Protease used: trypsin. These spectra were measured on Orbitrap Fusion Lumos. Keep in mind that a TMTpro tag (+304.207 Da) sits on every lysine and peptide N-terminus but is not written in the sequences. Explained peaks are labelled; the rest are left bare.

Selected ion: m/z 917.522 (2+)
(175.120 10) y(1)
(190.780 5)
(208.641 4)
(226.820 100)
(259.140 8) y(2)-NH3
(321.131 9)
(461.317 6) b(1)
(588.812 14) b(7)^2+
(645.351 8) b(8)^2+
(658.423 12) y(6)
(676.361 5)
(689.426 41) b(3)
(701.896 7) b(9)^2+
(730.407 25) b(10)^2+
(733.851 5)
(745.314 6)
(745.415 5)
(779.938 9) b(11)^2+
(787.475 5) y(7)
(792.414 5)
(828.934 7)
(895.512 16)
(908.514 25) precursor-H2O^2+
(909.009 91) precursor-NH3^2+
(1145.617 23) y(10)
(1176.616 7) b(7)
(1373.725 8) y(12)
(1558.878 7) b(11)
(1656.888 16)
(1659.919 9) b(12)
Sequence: RIDQTEEILGVTR
Match confidence: 0.99
PTMs: only the fixed ones | Molecular formula: C72[13C]7H137N21[15N]2O26 | Calculated mass: 1833.0281 Da | Share of listed intensity explained: 63% | Backbone bonds with an ion: 9 of 12 | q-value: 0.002 | Measured neutral mass: 1833.029 Da